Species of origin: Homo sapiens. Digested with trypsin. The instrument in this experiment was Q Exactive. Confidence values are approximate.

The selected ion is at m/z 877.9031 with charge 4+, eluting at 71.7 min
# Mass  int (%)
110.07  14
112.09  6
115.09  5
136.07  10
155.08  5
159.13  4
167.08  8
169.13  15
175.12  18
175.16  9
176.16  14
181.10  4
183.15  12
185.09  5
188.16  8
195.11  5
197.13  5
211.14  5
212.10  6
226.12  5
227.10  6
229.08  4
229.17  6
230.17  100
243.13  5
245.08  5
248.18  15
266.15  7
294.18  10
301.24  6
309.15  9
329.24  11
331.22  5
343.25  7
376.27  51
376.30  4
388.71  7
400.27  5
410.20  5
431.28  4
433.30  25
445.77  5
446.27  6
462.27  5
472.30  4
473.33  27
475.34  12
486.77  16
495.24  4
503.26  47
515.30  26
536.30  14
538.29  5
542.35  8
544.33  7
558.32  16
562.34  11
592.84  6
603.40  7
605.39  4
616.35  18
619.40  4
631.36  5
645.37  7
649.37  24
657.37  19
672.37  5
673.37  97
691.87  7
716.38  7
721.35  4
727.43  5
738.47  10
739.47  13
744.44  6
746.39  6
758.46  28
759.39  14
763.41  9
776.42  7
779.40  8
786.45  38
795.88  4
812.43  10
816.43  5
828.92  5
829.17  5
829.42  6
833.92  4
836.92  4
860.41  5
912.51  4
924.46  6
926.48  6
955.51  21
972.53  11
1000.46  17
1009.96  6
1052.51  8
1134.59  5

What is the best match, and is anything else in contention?
[+229.1629]-VADAK[+229.1629]GDS[+79.9663]ES[+79.9663]EEDEDLEVPVPSRFNR (secure, 99%)

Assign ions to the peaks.
230.17 [cleaved tag], 515.30 [b3], 955.51 [y8-NH3], 657.37 [y11²⁺], 175.12 [y1], 1000.46 [y17-H3PO4²⁺], 558.32 [b7²⁺], 486.77 [y8²⁺], 759.39 [y6-NH3], 536.30 [y9²⁺], 972.53 [y8], 329.24 [b1], 779.40 [y13²⁺], 776.42 [y6], 388.71 [y6²⁺], 301.24 [a1], 592.84 [b8-H3PO4²⁺], 112.09 [Imm-R-NH3], 400.27 [b2], 836.92 [y14²⁺], 472.30 [b5²⁺]

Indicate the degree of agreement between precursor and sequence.
We calculate m/z 877.9035, so the error is -0.5 ppm.

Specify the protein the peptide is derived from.
cAMP-dependent protein kinase type II-alpha regulatory subunit (PRKAR2A, P13861), residues 71 to 96.